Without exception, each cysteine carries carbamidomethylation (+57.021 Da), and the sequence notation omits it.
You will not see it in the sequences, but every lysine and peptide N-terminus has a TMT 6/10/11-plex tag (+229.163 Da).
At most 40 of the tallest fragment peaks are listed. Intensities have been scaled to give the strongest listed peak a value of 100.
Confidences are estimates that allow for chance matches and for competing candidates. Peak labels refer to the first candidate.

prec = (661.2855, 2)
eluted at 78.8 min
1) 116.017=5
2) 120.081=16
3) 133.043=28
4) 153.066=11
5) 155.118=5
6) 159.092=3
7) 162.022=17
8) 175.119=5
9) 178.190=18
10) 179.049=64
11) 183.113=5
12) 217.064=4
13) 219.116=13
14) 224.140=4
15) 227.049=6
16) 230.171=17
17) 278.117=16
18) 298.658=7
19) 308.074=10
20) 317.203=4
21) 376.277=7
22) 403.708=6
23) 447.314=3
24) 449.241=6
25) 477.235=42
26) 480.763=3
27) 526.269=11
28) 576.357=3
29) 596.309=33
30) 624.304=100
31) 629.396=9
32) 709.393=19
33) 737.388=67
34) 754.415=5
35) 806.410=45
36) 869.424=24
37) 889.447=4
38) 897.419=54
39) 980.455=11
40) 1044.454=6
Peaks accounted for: Imm-F 120.081 | Imm-C(cam) 133.043 | y1 179.049 | cleaved tag 230.171 | y2 278.117 | int CM(+15.99) 308.074 | b1 317.203 | a2 449.241 | b2 477.235 | a3 596.309 | b3 624.304 | a4 709.393 | b4 737.388 | a5 869.424 | b5 897.419 | b6-CH4SO 980.455 | b6 1044.454
Leading candidate: SCFLCM(+15.99)VC (secure, 99%)
Modifications: oxidation on M6; Molecular formula: C51[13C]4H89N12[15N]O16S4; Theoretical neutral mass: 1320.5538 Da; Precursor error: +2.0 ppm; Matched intensity: 72%; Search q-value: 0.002; Cleavage: one end was not made by the enzyme

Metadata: Biological source: Homo sapiens. The proteins underwent trypsin digestion. Fragmentation was carried out by HCD, with Q Exactive as the instrument.